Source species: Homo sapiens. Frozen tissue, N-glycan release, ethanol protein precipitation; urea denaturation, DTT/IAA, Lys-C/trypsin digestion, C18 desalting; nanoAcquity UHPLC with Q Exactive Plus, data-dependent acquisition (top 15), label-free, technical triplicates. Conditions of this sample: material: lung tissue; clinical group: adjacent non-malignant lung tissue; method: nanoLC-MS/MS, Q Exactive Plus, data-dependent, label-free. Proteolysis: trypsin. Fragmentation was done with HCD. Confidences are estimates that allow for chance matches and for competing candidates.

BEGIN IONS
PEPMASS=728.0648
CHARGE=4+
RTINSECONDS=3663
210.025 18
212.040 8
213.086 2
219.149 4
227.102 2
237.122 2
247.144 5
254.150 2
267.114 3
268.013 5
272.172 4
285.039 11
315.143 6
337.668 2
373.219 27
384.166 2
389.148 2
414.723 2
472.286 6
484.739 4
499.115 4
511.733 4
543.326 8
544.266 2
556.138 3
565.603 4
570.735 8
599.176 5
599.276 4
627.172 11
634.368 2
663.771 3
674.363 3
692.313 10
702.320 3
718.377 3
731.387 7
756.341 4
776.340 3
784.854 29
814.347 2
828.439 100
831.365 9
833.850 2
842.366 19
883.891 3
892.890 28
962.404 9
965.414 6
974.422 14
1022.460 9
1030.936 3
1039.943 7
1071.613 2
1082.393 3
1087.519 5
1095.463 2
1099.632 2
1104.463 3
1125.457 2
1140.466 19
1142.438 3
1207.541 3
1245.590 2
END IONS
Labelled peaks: 484.739 (y7++), 599.276 (y9++), 692.313 (y10++), 756.341 (y11++), 784.854 (y12++), 842.366 (y13++), 892.890 (y14++), 974.422 (y15++), 1039.943 (y16++), 1104.463 (y17++), 702.320 (b6), 831.365 (b7), 962.404 (b8), 1125.457 (b9), 776.340 (y12-NH3++), 833.850 (y13-NH3++), 883.891 (y14-H2O++), 965.414 (y15-H2O++), 1030.936 (y16-H2O++), 1095.463 (y17-H2O++), 389.148 (C(cam)VE internal), 544.266 (RNC(cam)L internal)
Ranked matches:
1) GKEQC(cam)VEMYTDGQWNDRNC(cam)LYSR - 0.90
Molecular formula: C120H181N37O42S3 | Calculated mass: 2908.2327 Da | Matched intensity: 34% | Precursor neutral mass: 2908.230 Da | Order taken from the database: G1-V6, N15-D16, R17-R23